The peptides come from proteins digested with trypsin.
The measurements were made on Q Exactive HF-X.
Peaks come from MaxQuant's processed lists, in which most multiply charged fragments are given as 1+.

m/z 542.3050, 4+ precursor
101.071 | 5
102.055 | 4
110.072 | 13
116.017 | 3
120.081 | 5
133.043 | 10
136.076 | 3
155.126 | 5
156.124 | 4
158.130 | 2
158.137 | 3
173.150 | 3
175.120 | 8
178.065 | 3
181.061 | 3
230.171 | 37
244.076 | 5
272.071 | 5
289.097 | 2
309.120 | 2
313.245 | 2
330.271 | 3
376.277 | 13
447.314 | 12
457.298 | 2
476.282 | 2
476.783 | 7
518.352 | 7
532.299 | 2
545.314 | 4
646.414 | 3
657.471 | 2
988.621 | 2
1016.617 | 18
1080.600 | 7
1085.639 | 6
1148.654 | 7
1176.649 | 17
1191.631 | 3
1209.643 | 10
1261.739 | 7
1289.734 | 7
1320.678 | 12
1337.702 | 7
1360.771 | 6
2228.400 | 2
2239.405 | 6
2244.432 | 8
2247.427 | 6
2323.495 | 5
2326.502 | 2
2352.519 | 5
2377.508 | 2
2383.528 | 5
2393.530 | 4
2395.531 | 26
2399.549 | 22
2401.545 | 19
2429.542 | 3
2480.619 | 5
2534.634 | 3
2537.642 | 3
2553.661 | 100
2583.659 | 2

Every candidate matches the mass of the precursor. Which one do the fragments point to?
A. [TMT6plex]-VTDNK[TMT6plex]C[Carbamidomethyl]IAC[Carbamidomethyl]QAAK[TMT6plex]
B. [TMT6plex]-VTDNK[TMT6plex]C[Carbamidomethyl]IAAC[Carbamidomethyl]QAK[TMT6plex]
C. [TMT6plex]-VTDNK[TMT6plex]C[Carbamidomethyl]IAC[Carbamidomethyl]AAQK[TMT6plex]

Option A: [TMT6plex]-VTDNK[TMT6plex]C[Carbamidomethyl]IAC[Carbamidomethyl]QAAK[TMT6plex]. Totals of matched b and y ions: 9 for A, 7 for B and 7 for C.

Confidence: firm
What each peak is: 376.277 = y1, 447.314 = y2, 518.352 = y3, 646.414 = y4, 545.314 = b3, 1016.617 = b5, 1176.649 = b6, 1289.734 = b7, 1360.771 = b8, 988.621 = a5, 1148.654 = a6, 1261.739 = a7, 101.071 = imm(Q), 133.043 = imm(C(cam)), 230.171 = tag ion